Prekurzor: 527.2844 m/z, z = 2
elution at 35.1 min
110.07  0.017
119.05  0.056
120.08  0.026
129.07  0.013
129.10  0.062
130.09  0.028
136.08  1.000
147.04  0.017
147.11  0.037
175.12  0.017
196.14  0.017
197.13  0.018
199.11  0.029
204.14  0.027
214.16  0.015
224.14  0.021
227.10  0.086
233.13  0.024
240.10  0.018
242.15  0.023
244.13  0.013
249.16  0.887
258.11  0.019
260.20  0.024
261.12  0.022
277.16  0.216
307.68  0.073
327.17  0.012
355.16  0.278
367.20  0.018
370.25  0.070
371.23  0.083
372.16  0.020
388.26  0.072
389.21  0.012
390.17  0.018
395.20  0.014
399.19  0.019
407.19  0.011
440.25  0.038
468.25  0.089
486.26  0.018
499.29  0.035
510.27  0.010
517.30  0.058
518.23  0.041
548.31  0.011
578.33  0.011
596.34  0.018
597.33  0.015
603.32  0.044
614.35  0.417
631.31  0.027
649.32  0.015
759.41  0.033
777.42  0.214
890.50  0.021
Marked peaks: 147.11: y1; 260.20: y2; 388.26: y3; 517.30: y4; 614.35: y5; 307.68: y5(2+); 777.42: y6; 389.21: y6(2+); 890.50: y7; 277.16: b2; 129.10: y1-H2O; 130.09: y1-NH3; 370.25: y3-H2O; 371.23: y3-NH3; 499.29: y4-H2O; 596.34: y5-H2O; 597.33: y5-NH3; 759.41: y6-H2O; 249.16: a2; 199.11: internal PE-CO; 214.16: internal QL-CO; 227.10: internal PE; 233.13: internal YP-CO; 240.10: internal EQ-H2O; 242.15: internal QL; 258.11: internal EQ; 261.12: internal YP; 355.16: internal PEQ; 372.16: internal YPE-H2O; 390.17: internal YPE; 468.25: internal PEQL; 518.23: internal YPEQ; 136.08: immonium Y
Candidate: YLYPEQLK 0.99
Modified residues: none
Calculated monoisotopic mass: 1052.5542 Da
Mass error: -0.0 ppm
Share of listed intensity explained: 89%
Protein: Urokinase-type plasminogen activator (PLAU, P00749)
Protein positions: 326-333
Species: Homo sapiens

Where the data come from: The sample material stems from Homo sapiens. Fragmentation type: HCD.